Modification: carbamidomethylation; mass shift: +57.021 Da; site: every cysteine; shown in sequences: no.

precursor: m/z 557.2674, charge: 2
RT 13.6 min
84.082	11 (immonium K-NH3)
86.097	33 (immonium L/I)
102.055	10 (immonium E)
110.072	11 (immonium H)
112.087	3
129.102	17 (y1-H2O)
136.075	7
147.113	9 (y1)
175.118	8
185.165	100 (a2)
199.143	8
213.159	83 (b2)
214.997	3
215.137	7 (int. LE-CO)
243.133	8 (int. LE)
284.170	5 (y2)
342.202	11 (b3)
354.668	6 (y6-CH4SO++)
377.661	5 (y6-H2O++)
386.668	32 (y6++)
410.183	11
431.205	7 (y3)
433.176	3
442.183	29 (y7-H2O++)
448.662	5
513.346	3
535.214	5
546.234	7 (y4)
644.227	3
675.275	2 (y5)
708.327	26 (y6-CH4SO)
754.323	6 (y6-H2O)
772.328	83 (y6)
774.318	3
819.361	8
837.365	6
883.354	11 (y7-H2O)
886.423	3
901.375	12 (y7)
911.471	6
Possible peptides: {"VLEPEDM(ox)HK": 0.99}
Modified residues: oxidation on M7 | Chemical formula: C47H76N12O17S | Precursor error: +2.7 ppm | Explained intensity: 87% | Cleavages seen: 7 of 8 | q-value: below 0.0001 | Stretches of unproven order: V1-L2

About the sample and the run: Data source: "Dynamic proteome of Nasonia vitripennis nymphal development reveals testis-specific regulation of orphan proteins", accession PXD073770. Species of origin: Nasonia vitripennis. Proteolysis: trypsin. Spectra were acquired on Q Exactive HF.